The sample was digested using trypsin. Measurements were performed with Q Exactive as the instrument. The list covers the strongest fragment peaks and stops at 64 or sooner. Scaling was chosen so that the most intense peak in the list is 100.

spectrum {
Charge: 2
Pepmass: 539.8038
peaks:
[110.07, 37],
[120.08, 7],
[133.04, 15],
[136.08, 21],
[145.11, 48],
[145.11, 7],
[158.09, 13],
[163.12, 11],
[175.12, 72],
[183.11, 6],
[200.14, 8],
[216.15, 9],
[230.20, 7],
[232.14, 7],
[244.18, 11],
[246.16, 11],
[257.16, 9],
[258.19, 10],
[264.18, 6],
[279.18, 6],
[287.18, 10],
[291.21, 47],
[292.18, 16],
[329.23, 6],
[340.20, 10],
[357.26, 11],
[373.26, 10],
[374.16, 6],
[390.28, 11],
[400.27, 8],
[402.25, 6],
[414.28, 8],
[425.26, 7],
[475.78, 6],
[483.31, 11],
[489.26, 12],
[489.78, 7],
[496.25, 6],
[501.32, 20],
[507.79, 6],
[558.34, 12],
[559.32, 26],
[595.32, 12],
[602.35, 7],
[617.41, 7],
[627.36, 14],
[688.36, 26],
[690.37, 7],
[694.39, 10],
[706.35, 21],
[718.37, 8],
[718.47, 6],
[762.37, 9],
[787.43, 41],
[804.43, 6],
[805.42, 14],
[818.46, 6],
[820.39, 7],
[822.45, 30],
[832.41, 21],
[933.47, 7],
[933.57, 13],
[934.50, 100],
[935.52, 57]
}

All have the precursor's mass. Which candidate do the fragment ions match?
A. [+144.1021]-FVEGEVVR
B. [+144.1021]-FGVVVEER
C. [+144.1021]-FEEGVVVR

Pick A, [+144.1021]-FVEGEVVR. Matched b and y ions per candidate: 8 for A, 3 for B and 6 for C.

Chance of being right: 99%
Ion assignments:
- y1, 175.12
- tag ion, 145.11
- y7, 787.43
- y5, 559.32
- y6, 688.36
- b5, 706.35
- b1, 292.18
- b6, 805.42
- y1-17, 158.09
- y3, 373.26
- y2-17, 257.16
- immonium F, 120.08
- a1, 264.18